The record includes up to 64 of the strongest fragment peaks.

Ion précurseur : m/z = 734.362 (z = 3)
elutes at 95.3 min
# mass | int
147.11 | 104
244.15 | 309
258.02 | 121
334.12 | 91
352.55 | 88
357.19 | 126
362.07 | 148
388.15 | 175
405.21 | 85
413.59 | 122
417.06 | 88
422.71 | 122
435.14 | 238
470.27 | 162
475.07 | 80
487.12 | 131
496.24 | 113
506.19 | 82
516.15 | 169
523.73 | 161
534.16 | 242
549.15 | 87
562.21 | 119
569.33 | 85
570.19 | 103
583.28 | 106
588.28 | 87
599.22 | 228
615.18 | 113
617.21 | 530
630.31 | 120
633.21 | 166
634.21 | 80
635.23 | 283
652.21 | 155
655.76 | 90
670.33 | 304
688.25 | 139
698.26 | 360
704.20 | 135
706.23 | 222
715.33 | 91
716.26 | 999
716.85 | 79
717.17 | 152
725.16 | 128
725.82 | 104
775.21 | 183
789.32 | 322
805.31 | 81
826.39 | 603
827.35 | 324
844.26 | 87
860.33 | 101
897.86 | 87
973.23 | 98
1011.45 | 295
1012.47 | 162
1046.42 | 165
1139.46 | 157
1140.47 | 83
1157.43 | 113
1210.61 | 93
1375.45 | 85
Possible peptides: {"M(ox)QQASAAASEAQGQPVC(cam)LLPK": "firm, 99%"}
Molecular formula: C91H153N27O32S2
Theoretical neutral mass: 2200.0616 Da
Explained intensity: 44%
Bonds covered: 15 of 20
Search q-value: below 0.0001
Stretches of unproven order: M1-A4, G13-Q14, P15-V16
Fragment ions: 147.11 is y1, 244.15 is y2, 357.19 is y3, 470.27 is y4, 630.31 is y5, 826.39 is y7, 1011.45 is y9, 506.19 is y9(2+), 1139.46 is y10, 570.19 is y10(2+), 1210.61 is y11, 670.33 is y12(2+), 475.07 is b4, 562.21 is b5, 633.21 is b6, 704.20 is b7, 775.21 is b8, 496.24 is b10(2+), 1375.45 is b14, 688.25 is b14(2+), 258.02 is b2-18, 844.26 is b9-18, 487.12 is b10-18(2+), 534.16 is a5, 615.18 is b6-18 or b13-18(2+), 634.21 is b6 13C, 827.35 is y7 13C, 1012.47 is y9 13C, 1140.47 is y10 13C

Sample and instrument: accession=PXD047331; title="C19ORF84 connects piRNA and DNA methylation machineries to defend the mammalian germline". Sample origin: Mus musculus. Proteolysis: trypsin. The measurements used Orbitrap Fusion Lumos as the mass spectrometer and HCD for fragmentation. The fragment scans are low resolution (about ±0.5 m/z).